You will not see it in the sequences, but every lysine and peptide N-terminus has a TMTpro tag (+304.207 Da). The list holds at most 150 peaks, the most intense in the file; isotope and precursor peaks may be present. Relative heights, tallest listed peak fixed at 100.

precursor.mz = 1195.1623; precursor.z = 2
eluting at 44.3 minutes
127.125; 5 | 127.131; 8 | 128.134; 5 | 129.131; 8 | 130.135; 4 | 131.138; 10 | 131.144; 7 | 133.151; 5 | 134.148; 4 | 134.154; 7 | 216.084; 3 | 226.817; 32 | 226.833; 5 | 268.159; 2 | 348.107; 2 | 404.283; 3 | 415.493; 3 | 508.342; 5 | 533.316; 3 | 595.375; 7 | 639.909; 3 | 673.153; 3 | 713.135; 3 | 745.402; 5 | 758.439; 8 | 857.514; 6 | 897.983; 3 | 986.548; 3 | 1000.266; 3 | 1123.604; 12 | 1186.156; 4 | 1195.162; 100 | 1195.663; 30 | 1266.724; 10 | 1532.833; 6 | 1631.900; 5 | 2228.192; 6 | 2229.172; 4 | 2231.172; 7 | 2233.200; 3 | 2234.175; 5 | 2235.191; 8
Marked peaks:
y2: 508.342
y3: 595.375
y4: 758.439
y5: 857.514
y6: 986.548
y7: 1123.604
b1: 404.283
b6: 1266.724
b8: 1532.833
b9: 1631.900
b10^2: 897.983
prec-H2O^2: 1186.156
prec^2: 1195.162
reporter ion: 127.125
reporter ion: 127.131
reporter ion: 128.134
reporter ion: 129.131
reporter ion: 130.135
reporter ion: 131.138
reporter ion: 131.144
reporter ion: 133.151
reporter ion: 134.148
reporter ion: 134.154
prec^2 M+1: 1195.663
Top hit: VEGKEDHEVYSGK 0.99
Modified residues: only the fixed ones | Theoretical neutral mass: 2388.3107 Da | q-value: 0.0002 | Source protein: Copper-containing nitrite reductase (Bd2608, Q6MK08) | Protein positions: 320-332 | Neutral mass: 2388.310 Da

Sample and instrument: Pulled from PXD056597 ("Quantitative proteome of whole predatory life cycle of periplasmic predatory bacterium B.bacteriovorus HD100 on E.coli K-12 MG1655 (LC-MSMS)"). Species sampled: Bdellovibrio bacteriovorus HD100. Protease used: trypsin. Which instrument? Orbitrap Fusion Lumos.